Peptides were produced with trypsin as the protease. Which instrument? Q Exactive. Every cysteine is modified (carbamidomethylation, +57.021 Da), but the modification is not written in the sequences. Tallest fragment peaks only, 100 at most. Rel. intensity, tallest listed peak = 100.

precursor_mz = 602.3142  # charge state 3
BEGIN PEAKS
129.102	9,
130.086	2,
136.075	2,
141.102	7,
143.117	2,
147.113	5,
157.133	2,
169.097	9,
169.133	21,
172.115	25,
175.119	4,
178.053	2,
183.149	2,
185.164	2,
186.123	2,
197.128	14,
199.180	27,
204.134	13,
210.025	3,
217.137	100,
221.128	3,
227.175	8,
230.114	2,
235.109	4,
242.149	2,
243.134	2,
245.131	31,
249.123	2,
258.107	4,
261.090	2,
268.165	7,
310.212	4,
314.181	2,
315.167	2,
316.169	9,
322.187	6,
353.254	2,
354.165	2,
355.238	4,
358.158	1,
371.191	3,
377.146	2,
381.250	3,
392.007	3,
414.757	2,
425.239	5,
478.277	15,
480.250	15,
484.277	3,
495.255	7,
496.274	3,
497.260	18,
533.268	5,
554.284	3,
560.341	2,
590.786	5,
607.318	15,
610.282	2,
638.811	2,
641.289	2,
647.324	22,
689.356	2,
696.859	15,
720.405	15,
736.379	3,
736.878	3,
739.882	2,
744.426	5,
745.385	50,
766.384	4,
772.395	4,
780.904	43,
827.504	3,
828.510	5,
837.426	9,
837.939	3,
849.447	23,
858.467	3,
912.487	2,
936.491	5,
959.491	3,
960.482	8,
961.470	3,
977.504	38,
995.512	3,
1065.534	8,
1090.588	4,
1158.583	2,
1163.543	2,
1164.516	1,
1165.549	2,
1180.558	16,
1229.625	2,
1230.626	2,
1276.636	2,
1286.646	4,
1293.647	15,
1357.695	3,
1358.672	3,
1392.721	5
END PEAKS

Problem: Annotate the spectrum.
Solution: y1 (147.113), y2 (204.134), y4 (495.255), y5 (610.282), y6 (766.384), y7 (837.426), y8 (936.491), y9 (1065.534), y9++ (533.268), y10 (1180.558), y10++ (590.786), y11 (1293.647), y11++ (647.324), y12 (1392.721), y12++ (696.859), y13++ (745.385), y13+++ (497.260), y14++ (780.904), b2 (245.131), b3 (316.169), y1-H2O (129.102), y1-NH3 (130.086), y2-H2O (186.123), y3-H2O (314.181), y3-NH3 (315.167), y10-NH3 (1163.543), y11-NH3++ (638.811), y13-H2O++ (736.379), y13-NH3++ (736.878), y14-NH3++ (772.395), a2 (217.137), AP-CO internal (141.102), AP internal (169.097), PV-CO internal (169.133), PV internal (197.128), APV internal (268.165), PVL internal (310.212), LDE internal (358.158), IAPV internal (381.250), PVLD internal (425.239), PVLDE internal (554.284), Imm-Y (136.075)

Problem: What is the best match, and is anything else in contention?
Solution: {"MIAPVLDEVARDYQGK": 0.99}